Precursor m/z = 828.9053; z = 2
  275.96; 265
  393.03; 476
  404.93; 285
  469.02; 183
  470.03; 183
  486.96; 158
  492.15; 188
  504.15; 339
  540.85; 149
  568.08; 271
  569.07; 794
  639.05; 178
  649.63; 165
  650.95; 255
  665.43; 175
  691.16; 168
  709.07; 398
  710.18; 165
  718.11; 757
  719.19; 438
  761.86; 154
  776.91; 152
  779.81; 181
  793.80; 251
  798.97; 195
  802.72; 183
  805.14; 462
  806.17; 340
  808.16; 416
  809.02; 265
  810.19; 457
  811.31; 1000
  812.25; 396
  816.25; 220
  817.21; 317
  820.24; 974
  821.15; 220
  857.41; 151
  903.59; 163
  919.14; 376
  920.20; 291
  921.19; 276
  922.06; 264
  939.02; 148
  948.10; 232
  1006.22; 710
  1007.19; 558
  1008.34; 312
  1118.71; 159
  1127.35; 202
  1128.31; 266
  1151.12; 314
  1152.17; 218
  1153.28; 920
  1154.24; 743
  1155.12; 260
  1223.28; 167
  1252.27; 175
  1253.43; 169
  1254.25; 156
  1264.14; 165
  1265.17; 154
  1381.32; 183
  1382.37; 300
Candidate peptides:
- FQEVFSNSPEVFAR, confident, 99%
PTMs: none | Elemental formula: C76H109N19O23 | Error: +1.0 ppm | Intensity explained: 38% | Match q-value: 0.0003 | Measured neutral mass: 1655.796 Da | Residues the ladder does not order: F1-Q2, P9-E10, F12-R14
Annotation: y10 at 1153.28, y6 at 718.11, y10 iso1 at 1154.24, y9 at 1006.22, y9 iso1 at 1007.19, y3 at 393.03, y7 at 805.14, y6 iso1 at 719.19, y8 at 919.14, b4 or y9++ at 504.15, b3 at 404.93, b2 at 275.96, b5 at 650.95, y4 at 492.15, y12 at 1381.32, y11 at 1252.27, y11 iso1 at 1253.43, y12++ at 691.16, b4-NH3 at 486.96

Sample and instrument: Proteins were digested with trypsin. Fragmentation type: CID. Fragment m/z values are accurate only to about 0.5.